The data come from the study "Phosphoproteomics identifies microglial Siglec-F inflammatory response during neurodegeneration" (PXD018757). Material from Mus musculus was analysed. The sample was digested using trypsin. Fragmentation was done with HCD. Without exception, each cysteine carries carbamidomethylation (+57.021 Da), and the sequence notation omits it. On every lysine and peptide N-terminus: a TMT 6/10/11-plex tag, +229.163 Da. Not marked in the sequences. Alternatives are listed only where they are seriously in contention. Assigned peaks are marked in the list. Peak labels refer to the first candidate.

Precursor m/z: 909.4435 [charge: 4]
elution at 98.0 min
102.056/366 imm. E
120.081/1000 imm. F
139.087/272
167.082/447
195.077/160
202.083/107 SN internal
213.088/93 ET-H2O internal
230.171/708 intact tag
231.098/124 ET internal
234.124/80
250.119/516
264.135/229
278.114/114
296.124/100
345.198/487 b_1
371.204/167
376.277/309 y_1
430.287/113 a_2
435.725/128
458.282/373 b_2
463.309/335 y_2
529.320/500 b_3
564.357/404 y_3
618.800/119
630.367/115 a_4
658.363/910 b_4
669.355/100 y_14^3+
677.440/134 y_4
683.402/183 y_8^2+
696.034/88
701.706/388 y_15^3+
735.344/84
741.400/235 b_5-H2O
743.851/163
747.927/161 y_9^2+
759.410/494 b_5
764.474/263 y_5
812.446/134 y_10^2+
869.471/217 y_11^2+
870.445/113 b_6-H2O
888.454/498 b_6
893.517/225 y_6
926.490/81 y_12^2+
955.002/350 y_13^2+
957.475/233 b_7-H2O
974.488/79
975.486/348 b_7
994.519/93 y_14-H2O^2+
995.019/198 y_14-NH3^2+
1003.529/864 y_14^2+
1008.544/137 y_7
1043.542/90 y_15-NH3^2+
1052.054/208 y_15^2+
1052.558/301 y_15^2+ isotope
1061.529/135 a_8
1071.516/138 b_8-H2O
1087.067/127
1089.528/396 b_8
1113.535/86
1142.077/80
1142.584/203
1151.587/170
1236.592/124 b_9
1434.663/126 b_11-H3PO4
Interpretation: DIAETESNFES[Phospho]PPGNNEEKDESLTSK (0.99)
Chemical formula: C142[13C]12H244N34[15N]3O61P | Intensity explained: 79% | Cleavages seen: 24 of 25 | Organism: Mus musculus | Precursor neutral mass: 3633.745 Da | Order taken from the database: E10-S11